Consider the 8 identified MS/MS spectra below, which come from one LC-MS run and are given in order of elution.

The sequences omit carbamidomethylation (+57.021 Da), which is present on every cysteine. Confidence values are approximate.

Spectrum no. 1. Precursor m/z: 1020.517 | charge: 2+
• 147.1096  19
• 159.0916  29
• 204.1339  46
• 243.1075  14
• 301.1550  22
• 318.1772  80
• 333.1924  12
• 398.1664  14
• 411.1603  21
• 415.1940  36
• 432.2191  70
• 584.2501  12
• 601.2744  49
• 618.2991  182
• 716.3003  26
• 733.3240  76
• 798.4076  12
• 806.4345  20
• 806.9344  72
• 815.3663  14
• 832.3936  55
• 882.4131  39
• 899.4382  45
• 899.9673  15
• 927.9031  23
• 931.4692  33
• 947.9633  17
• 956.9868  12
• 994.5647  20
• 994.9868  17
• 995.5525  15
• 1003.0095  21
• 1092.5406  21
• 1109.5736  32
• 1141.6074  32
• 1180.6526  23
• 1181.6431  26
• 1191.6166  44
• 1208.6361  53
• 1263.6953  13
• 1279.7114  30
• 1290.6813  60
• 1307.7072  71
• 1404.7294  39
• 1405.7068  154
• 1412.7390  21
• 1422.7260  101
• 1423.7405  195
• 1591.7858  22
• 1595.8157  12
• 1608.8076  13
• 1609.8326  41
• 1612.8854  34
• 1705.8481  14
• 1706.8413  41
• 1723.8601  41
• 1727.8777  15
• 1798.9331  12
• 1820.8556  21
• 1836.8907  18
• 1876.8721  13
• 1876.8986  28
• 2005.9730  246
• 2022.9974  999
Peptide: QNADSLNRPIVVDWNNGK [99%]
Matched peaks:
• 147.1096  19 unknown
• 159.0916  29 imm(W)
• 204.1339  46 y2
• 243.1075  14 b2
• 301.1550  22 y3-17
• 318.1772  80 y3
• 333.1924  12 unknown
• 398.1664  14 unknown
• 411.1603  21 b4-18
• 415.1940  36 y4-17
• 432.2191  70 y4
• 584.2501  12 unknown
• 601.2744  49 y5-17
• 618.2991  182 y5
• 716.3003  26 y6-17
• 733.3240  76 y6
• 798.4076  12 unknown
• 806.4345  20 y14(2+)
• 806.9344  72 unknown
• 815.3663  14 y7-17
• 832.3936  55 y7
• 882.4131  39 b8-17
• 899.4382  45 b8
• 899.9673  15 unknown
• 927.9031  23 unknown
• 931.4692  33 y8
• 947.9633  17 y17-17(2+)
• 956.9868  12 unknown
• 994.5647  20 unknown
• 994.9868  17 unknown
• 995.5525  15 unknown
• 1003.0095  21 unknown
• 1092.5406  21 b10-17
• 1109.5736  32 b10
• 1141.6074  32 y10
• 1180.6526  23 unknown
• 1181.6431  26 unknown
• 1191.6166  44 b11-17
• 1208.6361  53 b11
• 1263.6953  13 unknown
• 1279.7114  30 a12
• 1290.6813  60 b12-17
• 1307.7072  71 b12
• 1404.7294  39 b13-18
• 1405.7068  154 b13-17
• 1412.7390  21 unknown
• 1422.7260  101 b13
• 1423.7405  195 unknown
• 1591.7858  22 b14-17
• 1595.8157  12 unknown
• 1608.8076  13 b14
• 1609.8326  41 unknown
• 1612.8854  34 unknown
• 1705.8481  14 unknown
• 1706.8413  41 unknown
• 1723.8601  41 unknown
• 1727.8777  15 unknown
• 1798.9331  12 unknown
• 1820.8556  21 unknown
• 1836.8907  18 b16
• 1876.8721  13 unknown
• 1876.8986  28 b17-17
• 2005.9730  246 unknown
• 2022.9974  999 unknown

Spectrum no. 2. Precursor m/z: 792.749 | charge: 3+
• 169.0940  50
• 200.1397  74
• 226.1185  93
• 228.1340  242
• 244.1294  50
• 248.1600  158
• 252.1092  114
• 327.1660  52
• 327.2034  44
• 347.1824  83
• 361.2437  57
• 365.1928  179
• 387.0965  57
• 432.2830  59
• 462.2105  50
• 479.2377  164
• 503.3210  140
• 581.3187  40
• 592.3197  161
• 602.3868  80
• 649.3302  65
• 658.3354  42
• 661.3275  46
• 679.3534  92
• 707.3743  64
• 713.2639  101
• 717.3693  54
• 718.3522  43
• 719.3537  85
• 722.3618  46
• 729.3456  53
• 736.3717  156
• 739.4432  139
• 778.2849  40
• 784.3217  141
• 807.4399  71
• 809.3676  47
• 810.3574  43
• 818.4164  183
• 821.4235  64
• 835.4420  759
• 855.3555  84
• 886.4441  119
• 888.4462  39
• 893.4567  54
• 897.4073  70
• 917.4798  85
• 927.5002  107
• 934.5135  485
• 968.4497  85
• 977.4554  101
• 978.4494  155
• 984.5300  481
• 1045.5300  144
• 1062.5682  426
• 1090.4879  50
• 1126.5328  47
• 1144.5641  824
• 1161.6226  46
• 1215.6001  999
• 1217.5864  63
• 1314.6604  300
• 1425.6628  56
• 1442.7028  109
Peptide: INHNLSGVVQVACGGMHVAALTK [99%]
Matched peaks:
• 169.0940  50 unknown
• 200.1397  74 a2
• 226.1185  93 internal SGV-18
• 228.1340  242 b2
• 244.1294  50 internal SGV
• 248.1600  158 y2
• 252.1092  114 internal NH
• 327.1660  52 unknown
• 327.2034  44 internal VVQ
• 347.1824  83 b3-18
• 361.2437  57 y3
• 365.1928  179 b3
• 387.0965  57 unknown
• 432.2830  59 y4
• 462.2105  50 b4-17
• 479.2377  164 b4
• 503.3210  140 y5
• 581.3187  40 b11(2+)
• 592.3197  161 b5
• 602.3868  80 y6
• 649.3302  65 y13-17(2+)
• 658.3354  42 unknown
• 661.3275  46 unknown
• 679.3534  92 b6
• 707.3743  64 unknown
• 713.2639  101 unknown
• 717.3693  54 unknown
• 718.3522  43 b7-18
• 719.3537  85 b7-17
• 722.3618  46 unknown
• 729.3456  53 unknown
• 736.3717  156 b7
• 739.4432  139 y7
• 778.2849  40 unknown
• 784.3217  141 unknown
• 807.4399  71 unknown
• 809.3676  47 unknown
• 810.3574  43 unknown
• 818.4164  183 b8-17
• 821.4235  64 unknown
• 835.4420  759 b8
• 855.3555  84 unknown
• 886.4441  119 unknown
• 888.4462  39 unknown
• 893.4567  54 unknown
• 897.4073  70 unknown
• 917.4798  85 b9-17
• 927.5002  107 y9
• 934.5135  485 b9
• 968.4497  85 unknown
• 977.4554  101 unknown
• 978.4494  155 unknown
• 984.5300  481 y10
• 1045.5300  144 b10-17
• 1062.5682  426 b10
• 1090.4879  50 unknown
• 1126.5328  47 y11-18
• 1144.5641  824 y11
• 1161.6226  46 b11
• 1215.6001  999 y12
• 1217.5864  63 unknown
• 1314.6604  300 y13
• 1425.6628  56 unknown
• 1442.7028  109 y14

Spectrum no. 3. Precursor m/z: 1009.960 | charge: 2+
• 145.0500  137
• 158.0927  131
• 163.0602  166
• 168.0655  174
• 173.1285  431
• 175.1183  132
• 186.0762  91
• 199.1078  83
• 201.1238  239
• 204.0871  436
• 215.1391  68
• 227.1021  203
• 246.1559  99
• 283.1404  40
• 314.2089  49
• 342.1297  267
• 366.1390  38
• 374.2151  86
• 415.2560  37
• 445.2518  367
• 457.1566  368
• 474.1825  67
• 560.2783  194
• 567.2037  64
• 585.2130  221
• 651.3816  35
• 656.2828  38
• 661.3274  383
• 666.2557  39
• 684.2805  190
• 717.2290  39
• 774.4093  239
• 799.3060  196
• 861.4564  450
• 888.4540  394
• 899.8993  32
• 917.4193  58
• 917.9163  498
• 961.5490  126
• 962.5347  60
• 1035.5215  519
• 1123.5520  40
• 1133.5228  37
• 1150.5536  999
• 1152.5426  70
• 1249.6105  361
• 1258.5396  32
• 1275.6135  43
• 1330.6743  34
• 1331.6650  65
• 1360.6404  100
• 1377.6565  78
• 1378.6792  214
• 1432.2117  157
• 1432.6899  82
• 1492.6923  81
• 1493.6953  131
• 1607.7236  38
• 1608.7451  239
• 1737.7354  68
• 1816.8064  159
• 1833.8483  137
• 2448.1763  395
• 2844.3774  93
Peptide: NAPEDDQVDFNLTDAQAR [99%]
Matched peaks:
• 145.0500  137 unknown
• 158.0927  131 a2
• 163.0602  166 unknown
• 168.0655  174 unknown
• 173.1285  431 unknown
• 175.1183  132 y1
• 186.0762  91 unknown
• 199.1078  83 internal PE-28
• 201.1238  239 unknown
• 204.0871  436 unknown
• 215.1391  68 internal LT
• 227.1021  203 internal PE
• 246.1559  99 y2
• 283.1404  40 b3
• 314.2089  49 unknown
• 342.1297  267 internal PED
• 366.1390  38 unknown
• 374.2151  86 y3
• 415.2560  37 unknown
• 445.2518  367 y4
• 457.1566  368 internal PEDD
• 474.1825  67 unknown
• 560.2783  194 y5
• 567.2037  64 unknown
• 585.2130  221 internal PEDDQ
• 651.3816  35 unknown
• 656.2828  38 unknown
• 661.3274  383 y6
• 666.2557  39 unknown
• 684.2805  190 internal PEDDQV
• 717.2290  39 unknown
• 774.4093  239 y7
• 799.3060  196 unknown
• 861.4564  450 unknown
• 888.4540  394 y8
• 899.8993  32 unknown
• 917.4193  58 y16(2+)
• 917.9163  498 unknown
• 961.5490  126 unknown
• 962.5347  60 unknown
• 1035.5215  519 y9
• 1123.5520  40 unknown
• 1133.5228  37 y10-17
• 1150.5536  999 y10
• 1152.5426  70 unknown
• 1249.6105  361 y11
• 1258.5396  32 unknown
• 1275.6135  43 unknown
• 1330.6743  34 unknown
• 1331.6650  65 unknown
• 1360.6404  100 y12-17
• 1377.6565  78 unknown
• 1378.6792  214 unknown
• 1432.2117  157 unknown
• 1432.6899  82 unknown
• 1492.6923  81 y13
• 1493.6953  131 y13 iso1
• 1607.7236  38 y14
• 1608.7451  239 unknown
• 1737.7354  68 unknown
• 1816.8064  159 y16-17
• 1833.8483  137 unknown
• 2448.1763  395 unknown
• 2844.3774  93 unknown

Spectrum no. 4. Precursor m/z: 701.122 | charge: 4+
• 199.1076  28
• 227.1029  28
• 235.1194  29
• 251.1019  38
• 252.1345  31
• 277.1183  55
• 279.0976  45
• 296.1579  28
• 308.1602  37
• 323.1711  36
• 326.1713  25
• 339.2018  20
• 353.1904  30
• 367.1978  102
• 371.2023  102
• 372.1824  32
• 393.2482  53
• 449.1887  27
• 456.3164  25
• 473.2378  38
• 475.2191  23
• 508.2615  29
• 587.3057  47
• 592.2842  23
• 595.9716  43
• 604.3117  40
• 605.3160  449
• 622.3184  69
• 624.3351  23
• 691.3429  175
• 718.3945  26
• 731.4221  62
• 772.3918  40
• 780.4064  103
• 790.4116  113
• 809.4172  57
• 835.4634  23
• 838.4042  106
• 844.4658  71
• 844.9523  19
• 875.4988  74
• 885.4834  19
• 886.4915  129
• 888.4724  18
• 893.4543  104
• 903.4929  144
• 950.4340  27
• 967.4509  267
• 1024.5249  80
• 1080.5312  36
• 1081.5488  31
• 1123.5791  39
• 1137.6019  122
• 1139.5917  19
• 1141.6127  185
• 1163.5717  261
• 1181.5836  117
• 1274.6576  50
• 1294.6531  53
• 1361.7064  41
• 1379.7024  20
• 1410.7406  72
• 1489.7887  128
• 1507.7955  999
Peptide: KNEYGVFEITIPPTAPGTPAIPHHSK [99%]
Matched peaks:
• 199.1076  28 internal PT
• 227.1029  28 unknown
• 235.1194  29 internal PH
• 251.1019  38 unknown
• 252.1345  31 unknown
• 277.1183  55 internal FE
• 279.0976  45 unknown
• 296.1579  28 internal PPT
• 308.1602  37 unknown
• 323.1711  36 unknown
• 326.1713  25 unknown
• 339.2018  20 unknown
• 353.1904  30 y3-18
• 367.1978  102 internal PPTA
• 371.2023  102 y3
• 372.1824  32 b3
• 393.2482  53 unknown
• 449.1887  27 unknown
• 456.3164  25 unknown
• 473.2378  38 unknown
• 475.2191  23 b8-18(2+)
• 508.2615  29 y4
• 587.3057  47 y5-18
• 592.2842  23 b5
• 595.9716  43 unknown
• 604.3117  40 unknown
• 605.3160  449 y5
• 622.3184  69 unknown
• 624.3351  23 unknown
• 691.3429  175 b6
• 718.3945  26 y6
• 731.4221  62 unknown
• 772.3918  40 unknown
• 780.4064  103 unknown
• 790.4116  113 unknown
• 809.4172  57 unknown
• 835.4634  23 unknown
• 838.4042  106 b7
• 844.4658  71 unknown
• 844.9523  19 unknown
• 875.4988  74 unknown
• 885.4834  19 unknown
• 886.4915  129 y8
• 888.4724  18 unknown
• 893.4543  104 unknown
• 903.4929  144 unknown
• 950.4340  27 b8-17
• 967.4509  267 b8
• 1024.5249  80 unknown
• 1080.5312  36 b9
• 1081.5488  31 unknown
• 1123.5791  39 y11-18
• 1137.6019  122 unknown
• 1139.5917  19 unknown
• 1141.6127  185 y11
• 1163.5717  261 b10-18
• 1181.5836  117 b10
• 1274.6576  50 unknown
• 1294.6531  53 b11
• 1361.7064  41 unknown
• 1379.7024  20 unknown
• 1410.7406  72 y14
• 1489.7887  128 y15-18
• 1507.7955  999 y15

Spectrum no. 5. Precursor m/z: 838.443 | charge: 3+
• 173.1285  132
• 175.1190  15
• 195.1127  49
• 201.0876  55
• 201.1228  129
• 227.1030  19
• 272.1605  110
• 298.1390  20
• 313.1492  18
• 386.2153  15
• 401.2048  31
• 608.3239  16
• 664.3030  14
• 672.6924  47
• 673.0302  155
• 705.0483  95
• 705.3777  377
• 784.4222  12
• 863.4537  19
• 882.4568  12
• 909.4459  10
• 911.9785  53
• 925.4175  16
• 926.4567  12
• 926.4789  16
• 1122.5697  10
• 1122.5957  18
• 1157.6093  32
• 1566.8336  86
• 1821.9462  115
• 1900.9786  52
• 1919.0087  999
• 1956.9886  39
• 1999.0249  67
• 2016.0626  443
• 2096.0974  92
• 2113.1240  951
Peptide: SIAEPPPPGTPYALPVPGTERPNR [90%]
Matched peaks:
• 173.1285  132 a2
• 175.1190  15 y1
• 195.1127  49 internal PP
• 201.0876  55 internal AE
• 201.1228  129 b2
• 227.1030  19 internal EP
• 272.1605  110 b3
• 298.1390  20 internal AEP
• 313.1492  18 unknown
• 386.2153  15 y3
• 401.2048  31 b4
• 608.3239  16 unknown
• 664.3030  14 unknown
• 672.6924  47 unknown
• 673.0302  155 unknown
• 705.0483  95 unknown
• 705.3777  377 unknown
• 784.4222  12 unknown
• 863.4537  19 unknown
• 882.4568  12 unknown
• 909.4459  10 y8-17
• 911.9785  53 unknown
• 925.4175  16 unknown
• 926.4567  12 unknown
• 926.4789  16 y8
• 1122.5697  10 unknown
• 1122.5957  18 y10
• 1157.6093  32 unknown
• 1566.8336  86 y14
• 1821.9462  115 y17
• 1900.9786  52 unknown
• 1919.0087  999 y18
• 1956.9886  39 unknown
• 1999.0249  67 y19-17
• 2016.0626  443 y19
• 2096.0974  92 y20-17
• 2113.1240  951 y20

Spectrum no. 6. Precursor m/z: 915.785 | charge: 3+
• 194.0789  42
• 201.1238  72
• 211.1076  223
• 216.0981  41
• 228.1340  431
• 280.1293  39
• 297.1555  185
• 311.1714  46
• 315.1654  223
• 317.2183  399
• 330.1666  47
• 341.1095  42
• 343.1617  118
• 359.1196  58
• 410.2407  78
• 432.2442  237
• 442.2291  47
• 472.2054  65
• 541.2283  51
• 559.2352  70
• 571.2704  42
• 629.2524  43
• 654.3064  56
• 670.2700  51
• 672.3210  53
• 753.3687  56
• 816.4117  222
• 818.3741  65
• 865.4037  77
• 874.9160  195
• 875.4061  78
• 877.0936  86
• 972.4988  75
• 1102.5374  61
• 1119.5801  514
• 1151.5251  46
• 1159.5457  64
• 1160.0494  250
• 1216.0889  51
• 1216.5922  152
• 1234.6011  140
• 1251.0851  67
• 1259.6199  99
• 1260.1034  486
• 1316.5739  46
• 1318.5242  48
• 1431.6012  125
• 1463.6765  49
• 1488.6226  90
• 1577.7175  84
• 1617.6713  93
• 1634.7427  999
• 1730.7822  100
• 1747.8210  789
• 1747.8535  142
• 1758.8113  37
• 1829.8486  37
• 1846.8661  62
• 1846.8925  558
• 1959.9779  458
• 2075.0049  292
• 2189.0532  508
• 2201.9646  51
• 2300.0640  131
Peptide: VQSLENDLVLGNNDDFRPATDDGLK [99%]
Matched peaks:
• 194.0789  42 unknown
• 201.1238  72 internal SL
• 211.1076  223 b2-17
• 216.0981  41 internal QS
• 228.1340  431 b2
• 280.1293  39 unknown
• 297.1555  185 b3-18
• 311.1714  46 unknown
• 315.1654  223 b3
• 317.2183  399 y3
• 330.1666  47 internal SLE
• 341.1095  42 internal END-18
• 343.1617  118 internal NDL
• 359.1196  58 internal END
• 410.2407  78 b4-18
• 432.2442  237 y4
• 442.2291  47 internal NDLV
• 472.2054  65 internal LEND
• 541.2283  51 unknown
• 559.2352  70 unknown
• 571.2704  42 unknown
• 629.2524  43 unknown
• 654.3064  56 b6-17
• 670.2700  51 unknown
• 672.3210  53 unknown
• 753.3687  56 unknown
• 816.4117  222 y8
• 818.3741  65 unknown
• 865.4037  77 y16-18(2+)
• 874.9160  195 unknown
• 875.4061  78 unknown
• 877.0936  86 unknown
• 972.4988  75 unknown
• 1102.5374  61 unknown
• 1119.5801  514 y10
• 1151.5251  46 unknown
• 1159.5457  64 y21(2+)
• 1160.0494  250 unknown
• 1216.0889  51 y22(2+)
• 1216.5922  152 y11-18
• 1234.6011  140 y11
• 1251.0851  67 y23-17(2+)
• 1259.6199  99 unknown
• 1260.1034  486 unknown
• 1316.5739  46 unknown
• 1318.5242  48 unknown
• 1431.6012  125 unknown
• 1463.6765  49 y13
• 1488.6226  90 unknown
• 1577.7175  84 y14
• 1617.6713  93 unknown
• 1634.7427  999 y15
• 1730.7822  100 y16-17
• 1747.8210  789 y16
• 1747.8535  142 unknown
• 1758.8113  37 unknown
• 1829.8486  37 y17-17
• 1846.8661  62 unknown
• 1846.8925  558 y17
• 1959.9779  458 y18
• 2075.0049  292 y19
• 2189.0532  508 y20
• 2201.9646  51 unknown
• 2300.0640  131 y21-18

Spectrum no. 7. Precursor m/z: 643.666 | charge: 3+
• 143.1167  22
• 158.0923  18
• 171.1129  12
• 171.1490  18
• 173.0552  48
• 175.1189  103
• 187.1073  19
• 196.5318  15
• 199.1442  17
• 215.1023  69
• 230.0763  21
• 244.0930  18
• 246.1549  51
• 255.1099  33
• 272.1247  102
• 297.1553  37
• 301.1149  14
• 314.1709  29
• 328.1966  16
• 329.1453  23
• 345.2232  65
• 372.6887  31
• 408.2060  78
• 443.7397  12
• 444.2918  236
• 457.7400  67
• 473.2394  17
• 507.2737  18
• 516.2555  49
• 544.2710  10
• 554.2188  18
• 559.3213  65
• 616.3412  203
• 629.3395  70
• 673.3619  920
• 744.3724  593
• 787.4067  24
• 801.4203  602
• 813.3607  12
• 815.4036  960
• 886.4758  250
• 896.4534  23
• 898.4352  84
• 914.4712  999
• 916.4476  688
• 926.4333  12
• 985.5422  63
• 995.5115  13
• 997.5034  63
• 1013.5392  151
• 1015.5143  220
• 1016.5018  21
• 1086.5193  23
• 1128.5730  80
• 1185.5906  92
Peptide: DRPFLDAVVDGAGGDVVAR [99%]
Matched peaks:
• 143.1167  22 internal AV-28
• 158.0923  18 y1-17
• 171.1129  12 internal AV
• 171.1490  18 internal VV-28
• 173.0552  48 internal DG
• 175.1189  103 y1
• 187.1073  19 internal VD-28
• 196.5318  15 unknown
• 199.1442  17 internal VV
• 215.1023  69 internal VD
• 230.0763  21 internal GGD
• 244.0930  18 internal DGA
• 246.1549  51 y2
• 255.1099  33 b2-17
• 272.1247  102 internal VDG
• 297.1553  37 unknown
• 301.1149  14 internal DGAG
• 314.1709  29 internal VVD
• 328.1966  16 y3-17
• 329.1453  23 internal GGDV
• 345.2232  65 y3
• 372.6887  31 b6(2+)
• 408.2060  78 b7(2+)
• 443.7397  12 unknown
• 444.2918  236 y4
• 457.7400  67 b8(2+)
• 473.2394  17 internal PFLD
• 507.2737  18 b9(2+)
• 516.2555  49 b4
• 544.2710  10 unknown
• 554.2188  18 unknown
• 559.3213  65 y5
• 616.3412  203 y6
• 629.3395  70 b5
• 673.3619  920 y7
• 744.3724  593 b6
• 787.4067  24 a7
• 801.4203  602 y9
• 813.3607  12 unknown
• 815.4036  960 b7
• 886.4758  250 a8
• 896.4534  23 b8-18
• 898.4352  84 y10-18
• 914.4712  999 b8
• 916.4476  688 y10
• 926.4333  12 unknown
• 985.5422  63 a9
• 995.5115  13 unknown
• 997.5034  63 y11-18
• 1013.5392  151 b9
• 1015.5143  220 y11
• 1016.5018  21 unknown
• 1086.5193  23 unknown
• 1128.5730  80 b10
• 1185.5906  92 b11

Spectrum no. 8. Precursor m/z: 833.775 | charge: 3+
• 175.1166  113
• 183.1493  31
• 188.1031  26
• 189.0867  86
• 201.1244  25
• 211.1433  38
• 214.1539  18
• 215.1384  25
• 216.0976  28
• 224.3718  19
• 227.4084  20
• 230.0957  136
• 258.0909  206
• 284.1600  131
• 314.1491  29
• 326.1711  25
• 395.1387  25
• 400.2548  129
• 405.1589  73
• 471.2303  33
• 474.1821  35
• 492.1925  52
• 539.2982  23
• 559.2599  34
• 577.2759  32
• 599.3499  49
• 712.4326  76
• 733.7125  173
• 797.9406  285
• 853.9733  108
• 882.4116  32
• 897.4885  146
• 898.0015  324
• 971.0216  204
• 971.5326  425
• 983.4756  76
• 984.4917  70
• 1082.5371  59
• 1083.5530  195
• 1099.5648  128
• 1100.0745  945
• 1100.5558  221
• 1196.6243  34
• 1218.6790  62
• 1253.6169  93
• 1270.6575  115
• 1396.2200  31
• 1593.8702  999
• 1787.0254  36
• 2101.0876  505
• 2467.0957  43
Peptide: STLPCFSLPLIPERPWVTTER [90%]
Matched peaks:
• 175.1166  113 y1
• 183.1493  31 unknown
• 188.1031  26 unknown
• 189.0867  86 b2
• 201.1244  25 unknown
• 211.1433  38 unknown
• 214.1539  18 unknown
• 215.1384  25 unknown
• 216.0976  28 unknown
• 224.3718  19 unknown
• 227.4084  20 unknown
• 230.0957  136 unknown
• 258.0909  206 unknown
• 284.1600  131 b3-18
• 314.1491  29 unknown
• 326.1711  25 unknown
• 395.1387  25 internal CFS
• 400.2548  129 unknown
• 405.1589  73 internal PCF
• 471.2303  33 unknown
• 474.1821  35 unknown
• 492.1925  52 unknown
• 539.2982  23 unknown
• 559.2599  34 b5
• 577.2759  32 unknown
• 599.3499  49 unknown
• 712.4326  76 unknown
• 733.7125  173 unknown
• 797.9406  285 unknown
• 853.9733  108 y14(2+)
• 882.4116  32 unknown
• 897.4885  146 y15(2+)
• 898.0015  324 unknown
• 971.0216  204 y16(2+)
• 971.5326  425 unknown
• 983.4756  76 unknown
• 984.4917  70 unknown
• 1082.5371  59 unknown
• 1083.5530  195 unknown
• 1099.5648  128 y18(2+)
• 1100.0745  945 unknown
• 1100.5558  221 unknown
• 1196.6243  34 unknown
• 1218.6790  62 unknown
• 1253.6169  93 y10-17
• 1270.6575  115 y10
• 1396.2200  31 unknown
• 1593.8702  999 y13
• 1787.0254  36 unknown
• 2101.0876  505 y17
• 2467.0957  43 unknown
Likely interfering peptide: NTIVVVHSTGPIILETILAQPGVK, charge 3, m/z 833.82; its peaks: b2 216.0976, y4 400.2548, y6 599.3499, y7 712.4326, b12 1218.6790

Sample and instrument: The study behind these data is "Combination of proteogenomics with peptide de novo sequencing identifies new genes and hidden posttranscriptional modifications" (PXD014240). The sample originates from Sordaria macrospora. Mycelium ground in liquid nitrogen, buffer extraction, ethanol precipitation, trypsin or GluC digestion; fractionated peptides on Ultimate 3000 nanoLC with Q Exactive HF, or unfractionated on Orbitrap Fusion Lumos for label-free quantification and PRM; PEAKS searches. Sample conditions: strain: R19027 (wild type); genotype: wild type; genome: PRJNA391581; material: mycelium; time: 7 days; medium: BMM liquid medium; method: trypsin digestion, pH 8. Digestion protease: trypsin.